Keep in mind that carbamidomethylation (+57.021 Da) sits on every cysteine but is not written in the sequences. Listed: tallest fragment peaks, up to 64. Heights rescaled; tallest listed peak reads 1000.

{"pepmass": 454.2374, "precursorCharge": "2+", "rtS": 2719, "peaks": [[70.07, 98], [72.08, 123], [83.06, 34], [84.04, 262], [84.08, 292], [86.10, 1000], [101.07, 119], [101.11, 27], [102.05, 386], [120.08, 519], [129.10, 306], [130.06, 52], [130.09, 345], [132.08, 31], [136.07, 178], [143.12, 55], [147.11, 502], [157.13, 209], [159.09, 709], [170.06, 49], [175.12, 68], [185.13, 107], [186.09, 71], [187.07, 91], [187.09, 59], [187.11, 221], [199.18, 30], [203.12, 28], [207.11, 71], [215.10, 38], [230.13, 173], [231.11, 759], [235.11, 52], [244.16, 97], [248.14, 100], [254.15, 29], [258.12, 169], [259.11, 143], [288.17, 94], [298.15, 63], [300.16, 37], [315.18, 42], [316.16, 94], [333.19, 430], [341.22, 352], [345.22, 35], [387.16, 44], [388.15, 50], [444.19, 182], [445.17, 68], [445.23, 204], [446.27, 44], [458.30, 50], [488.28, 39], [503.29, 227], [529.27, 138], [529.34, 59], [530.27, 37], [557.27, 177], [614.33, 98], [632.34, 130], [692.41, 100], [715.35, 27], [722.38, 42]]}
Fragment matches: imm E-H2O = 84.04; imm K-NH3 = 84.08; imm L/I = 86.10; a1 = 101.07; imm K = 101.11; imm E = 102.05; imm F = 120.08; y1-H2O = 129.10; y1-NH3 = 130.09; y1 = 147.11; imm W = 159.09; int EG = 187.07; a2 = 248.14; b2-H2O = 258.12; b2-NH3 = 259.11; int EGL = 300.16; y2-H2O = 315.18; y2-NH3 = 316.16; y2 = 333.19; b3-H2O = 387.16; b3-NH3 = 388.15; b4-H2O = 444.19; b4-NH3 = 445.17; prec-H2O++ = 445.23; y3 = 446.27; y4 = 503.29; b5-H2O = 557.27; y5-H2O = 614.33; y5 = 632.34
Likeliest peptide: QFEGLWK
Match confidence: 99%
Calculated monoisotopic mass: 906.4600 Da

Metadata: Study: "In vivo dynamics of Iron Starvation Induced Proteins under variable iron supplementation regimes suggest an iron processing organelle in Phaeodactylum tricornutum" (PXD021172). In terms of species, the sample is from Phaeodactylum tricornutum. The sample: material: cells. The sample was digested using trypsin. Mass spectrometer: Q Exactive Plus.